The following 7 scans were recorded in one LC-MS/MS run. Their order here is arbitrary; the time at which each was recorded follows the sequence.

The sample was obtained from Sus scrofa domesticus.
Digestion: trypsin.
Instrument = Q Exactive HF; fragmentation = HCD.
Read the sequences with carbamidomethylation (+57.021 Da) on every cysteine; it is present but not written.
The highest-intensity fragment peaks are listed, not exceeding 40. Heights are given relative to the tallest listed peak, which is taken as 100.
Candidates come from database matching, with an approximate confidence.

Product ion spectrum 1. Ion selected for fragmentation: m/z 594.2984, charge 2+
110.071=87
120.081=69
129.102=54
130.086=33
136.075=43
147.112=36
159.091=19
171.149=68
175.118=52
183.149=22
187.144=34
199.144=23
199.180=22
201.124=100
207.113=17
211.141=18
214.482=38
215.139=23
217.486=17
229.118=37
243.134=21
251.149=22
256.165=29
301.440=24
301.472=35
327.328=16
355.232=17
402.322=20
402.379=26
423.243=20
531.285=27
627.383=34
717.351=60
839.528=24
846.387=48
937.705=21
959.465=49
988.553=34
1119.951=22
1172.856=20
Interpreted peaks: y1 (175.118), a2 (201.124), b2 (229.118), y4 (531.285), y6 (717.351), y7 (846.387), y8 (959.465)
Peptide call: DILEDAIENR, probability 99%
tR = 104.4 min

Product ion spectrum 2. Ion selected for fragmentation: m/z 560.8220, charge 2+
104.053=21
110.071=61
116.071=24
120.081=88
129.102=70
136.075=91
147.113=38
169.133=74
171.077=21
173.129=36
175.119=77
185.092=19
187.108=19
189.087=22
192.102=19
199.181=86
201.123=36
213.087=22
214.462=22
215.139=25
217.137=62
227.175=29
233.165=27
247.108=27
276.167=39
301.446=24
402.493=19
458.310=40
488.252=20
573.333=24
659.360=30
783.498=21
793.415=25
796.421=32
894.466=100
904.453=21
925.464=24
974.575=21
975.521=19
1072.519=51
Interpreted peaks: imm(Y) (136.075), y1 (175.119), a2 (199.181), b2 (227.175), y4 (458.310), y5 (573.333), y7 (793.415), y8 (894.466)
Peptide call: LLTGYDGIIR, probability 99%
tR = 94.6 min

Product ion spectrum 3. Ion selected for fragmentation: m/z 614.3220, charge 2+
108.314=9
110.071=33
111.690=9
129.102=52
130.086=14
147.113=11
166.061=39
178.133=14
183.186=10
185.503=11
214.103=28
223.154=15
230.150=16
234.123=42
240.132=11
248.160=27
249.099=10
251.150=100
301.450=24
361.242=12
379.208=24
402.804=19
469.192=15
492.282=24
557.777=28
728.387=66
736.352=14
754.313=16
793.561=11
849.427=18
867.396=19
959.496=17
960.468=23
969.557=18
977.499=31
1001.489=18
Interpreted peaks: imm(H) (110.071), y1-H2O (129.102), y1-NH3 (130.086), y1 (147.113), a2 (223.154), y2-H2O (230.150), y2 (248.160), b2 (251.150), y3 (361.242), b3 (379.208), y4 (492.282), y9^2 (557.777), b6 (736.352), y7 (849.427), b7 (867.396), y8-H2O (959.496), y8-NH3 (960.468), y8 (977.499)
Peptide call: LHQLEDMLTK, probability 99%
tR = 73.1 min

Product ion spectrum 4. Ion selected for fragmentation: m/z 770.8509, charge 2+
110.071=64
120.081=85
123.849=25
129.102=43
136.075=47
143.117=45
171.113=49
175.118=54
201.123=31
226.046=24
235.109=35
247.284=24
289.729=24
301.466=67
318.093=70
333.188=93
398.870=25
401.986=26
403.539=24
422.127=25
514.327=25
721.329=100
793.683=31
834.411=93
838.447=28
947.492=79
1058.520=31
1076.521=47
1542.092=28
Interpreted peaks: imm(F) (120.081), y1 (175.118), b3 (318.093), y3 (333.188), y6 (721.329), y7 (834.411), y8 (947.492), y9-H2O (1058.520), y9 (1076.521)
Peptide call: SDDFELLCLDGTR, probability 99%
tR = 123.7 min

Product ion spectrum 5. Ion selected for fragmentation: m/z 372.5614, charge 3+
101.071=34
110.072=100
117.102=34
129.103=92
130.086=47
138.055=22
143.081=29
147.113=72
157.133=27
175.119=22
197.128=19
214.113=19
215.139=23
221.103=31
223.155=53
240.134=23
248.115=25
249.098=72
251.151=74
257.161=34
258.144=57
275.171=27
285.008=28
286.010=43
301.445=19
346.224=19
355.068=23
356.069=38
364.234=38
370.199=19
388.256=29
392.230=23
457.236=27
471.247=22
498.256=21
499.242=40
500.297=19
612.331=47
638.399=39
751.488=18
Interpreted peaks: imm(Q) (101.071), imm(H) (110.072), y1-H2O (129.103), y1-NH3 (130.086), y1 (147.113), y2-H2O (257.161), y2-NH3 (258.144), y2 (275.171), internal IHL (364.234), y3 (388.256), y5 (638.399), y6 (751.488)
Peptide call: VQHIHLLQK, probability 99%
tR = 38.2 min

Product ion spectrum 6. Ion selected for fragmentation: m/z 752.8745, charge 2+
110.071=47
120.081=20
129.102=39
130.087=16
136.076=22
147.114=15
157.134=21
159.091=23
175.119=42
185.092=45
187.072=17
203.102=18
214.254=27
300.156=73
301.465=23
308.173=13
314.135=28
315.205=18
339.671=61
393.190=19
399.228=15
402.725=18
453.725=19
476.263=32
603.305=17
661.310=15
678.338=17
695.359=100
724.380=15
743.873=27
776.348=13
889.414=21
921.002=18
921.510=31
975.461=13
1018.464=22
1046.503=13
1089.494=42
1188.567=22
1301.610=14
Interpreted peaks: y1 (175.119), b2 (187.072), b3 (300.156), y3 (393.190), b4 (399.228), y7^2 (453.725), y10^2 (603.305), y5-NH3 (661.310), y5 (678.338), y12^2 (695.359), p-H2O^2 (743.873), y6-NH3 (776.348), y7-NH3 (889.414), y8-NH3 (1018.464), y9-NH3 (1089.494), y10-NH3 (1188.567)
Peptide call: DAIVAELDREMSR, probability 99%
tR = 100.9 min

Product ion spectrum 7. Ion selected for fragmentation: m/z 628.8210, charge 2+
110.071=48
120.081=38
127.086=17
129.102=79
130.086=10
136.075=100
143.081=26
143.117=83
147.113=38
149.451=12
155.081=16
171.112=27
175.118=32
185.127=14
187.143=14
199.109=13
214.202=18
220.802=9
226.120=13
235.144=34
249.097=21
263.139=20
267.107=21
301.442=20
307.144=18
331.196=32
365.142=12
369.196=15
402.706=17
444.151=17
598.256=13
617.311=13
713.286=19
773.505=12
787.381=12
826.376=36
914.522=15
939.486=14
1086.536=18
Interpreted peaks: imm(H) (110.071), imm(F) (120.081), a2 (143.117), b2 (171.112), y1 (175.118), y3 (369.196), y6 (713.286), y7 (826.376), y9 (1086.536)
Peptide call: AVFILDNDGHR, probability 99%
tR = 71.3 min